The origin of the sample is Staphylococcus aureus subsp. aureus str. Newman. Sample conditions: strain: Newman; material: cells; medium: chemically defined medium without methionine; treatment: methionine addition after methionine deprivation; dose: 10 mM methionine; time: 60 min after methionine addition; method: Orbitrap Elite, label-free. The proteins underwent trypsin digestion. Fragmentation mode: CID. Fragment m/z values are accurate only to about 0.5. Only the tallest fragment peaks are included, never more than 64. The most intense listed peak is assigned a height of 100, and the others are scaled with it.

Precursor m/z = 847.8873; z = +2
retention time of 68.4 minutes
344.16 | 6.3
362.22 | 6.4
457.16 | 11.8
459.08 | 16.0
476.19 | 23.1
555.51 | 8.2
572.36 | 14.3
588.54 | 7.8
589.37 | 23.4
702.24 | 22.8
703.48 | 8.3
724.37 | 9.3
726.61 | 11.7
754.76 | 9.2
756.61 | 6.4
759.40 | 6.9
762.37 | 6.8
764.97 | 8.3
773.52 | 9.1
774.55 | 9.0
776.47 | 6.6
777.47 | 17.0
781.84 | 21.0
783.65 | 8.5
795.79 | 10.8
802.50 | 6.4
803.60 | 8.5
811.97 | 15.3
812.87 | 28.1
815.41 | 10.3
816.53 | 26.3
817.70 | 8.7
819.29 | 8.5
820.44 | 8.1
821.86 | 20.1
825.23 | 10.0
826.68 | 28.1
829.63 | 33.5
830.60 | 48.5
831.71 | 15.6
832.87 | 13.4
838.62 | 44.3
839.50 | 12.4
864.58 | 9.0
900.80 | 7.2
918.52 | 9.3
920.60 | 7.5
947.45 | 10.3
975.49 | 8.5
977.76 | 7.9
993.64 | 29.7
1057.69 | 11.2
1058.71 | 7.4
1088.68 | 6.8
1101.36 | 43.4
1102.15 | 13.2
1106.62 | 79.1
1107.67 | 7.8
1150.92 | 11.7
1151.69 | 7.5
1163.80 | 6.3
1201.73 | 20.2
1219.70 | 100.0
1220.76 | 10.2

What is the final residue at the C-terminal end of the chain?
Asparagine [N].

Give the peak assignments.
* 1219.70 = b10
* 1106.62 = b9
* 838.62 = precursor-18(2+)
* 993.64 = b8
* 589.37 = y5
* 476.19 = y4
* 702.24 = y6 or y12(2+)
* 1201.73 = b10-18
* 777.47 = b6
* 572.36 = y5-17
* 1220.76 = b10 isotope
* 918.52 = y8
* 864.58 = b7
* 783.65 = y13(2+)
* 975.49 = b8-18
* 1107.67 = b9 isotope
* 759.40 = b6-18
* 1088.68 = b9-18
* 362.22 = y3
* 344.16 = y3-18

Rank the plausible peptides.
EYNDRVSEIINNDN (very high)